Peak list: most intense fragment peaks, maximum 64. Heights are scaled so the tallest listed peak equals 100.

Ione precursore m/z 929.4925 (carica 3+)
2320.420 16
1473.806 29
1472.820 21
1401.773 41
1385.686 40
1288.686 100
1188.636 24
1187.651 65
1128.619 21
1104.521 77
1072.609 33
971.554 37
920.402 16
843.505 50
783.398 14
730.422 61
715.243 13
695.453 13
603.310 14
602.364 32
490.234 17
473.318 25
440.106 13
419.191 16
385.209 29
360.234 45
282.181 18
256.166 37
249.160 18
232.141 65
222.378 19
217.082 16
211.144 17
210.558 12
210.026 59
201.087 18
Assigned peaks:
  201.09 internal AE
  211.14 internal PL
  217.08 internal TD
  232.14 y(2)
  256.17 b(3)
  282.18 internal PLA
  360.23 y(3)
  385.21 b(4)
  419.19 internal AEFA
  473.32 y(4)
  602.36 y(5)
  603.31 b(6)
  730.42 y(6)
  843.51 y(7)
  971.55 y(8)
  1072.61 y(9)
  1104.52 b(10)
  1187.65 y(10)
  1288.69 y(11)
  1385.69 b(13)
  1401.77 y(12)
  1472.82 y(13)
Ranking:
1. AIAEFAKDEEPLALTDTQLQELKGR | 99%
Modified residues: none; Chemical formula: C122H200N32O42; Precursor mass error: +2.1 ppm; Bonds covered: 16 of 24; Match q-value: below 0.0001; Source protein: Chaperone protein DNAJ, putative (LtaPh_0409100, A0A640K813); Residues: 462-486; Species: Leishmania tarentolae; Order taken from the database: A1-A3, F5-A6, K7-E10, P11-L12, G24-R25

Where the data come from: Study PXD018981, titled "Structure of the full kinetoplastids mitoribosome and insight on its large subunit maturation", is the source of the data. The study's record names Leishmania tarentolae and Trypanosoma cruzi cruzi. The protease used was trypsin. Fragmentation by HCD; spectra measured on Q Exactive.